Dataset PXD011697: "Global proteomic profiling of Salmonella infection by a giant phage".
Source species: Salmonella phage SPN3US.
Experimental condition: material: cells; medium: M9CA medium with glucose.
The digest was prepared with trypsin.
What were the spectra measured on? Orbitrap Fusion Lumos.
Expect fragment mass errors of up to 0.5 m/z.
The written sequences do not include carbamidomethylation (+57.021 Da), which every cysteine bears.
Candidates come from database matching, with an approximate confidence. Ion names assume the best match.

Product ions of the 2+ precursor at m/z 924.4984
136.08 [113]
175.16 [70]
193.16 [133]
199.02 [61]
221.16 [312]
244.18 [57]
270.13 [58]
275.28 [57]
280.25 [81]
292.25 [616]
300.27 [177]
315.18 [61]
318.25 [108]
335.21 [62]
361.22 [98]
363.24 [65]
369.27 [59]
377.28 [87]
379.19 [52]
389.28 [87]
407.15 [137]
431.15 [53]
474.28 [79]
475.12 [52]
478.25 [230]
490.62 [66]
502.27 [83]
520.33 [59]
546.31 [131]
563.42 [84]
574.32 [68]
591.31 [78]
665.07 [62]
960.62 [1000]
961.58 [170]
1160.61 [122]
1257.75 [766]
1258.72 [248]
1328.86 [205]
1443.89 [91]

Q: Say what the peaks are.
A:
960.62: y8
1257.75: y11
292.25: b3
221.16: b2
1258.72: y11 isotope
1328.86: y12
961.58: y8 isotope
193.16: a2
1160.61: y10
136.08: imm Y
1443.89: y13
377.28: a4
563.42: a6
502.27: b5-H2O
591.31: b6
175.16: y1
574.32: b6-NH3
665.07: y12++
369.27: y3-H2O
520.33: b5

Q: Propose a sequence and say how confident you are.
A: GYALDAPTVPSLFEIVR
Assignment confidence: secure
Next best: -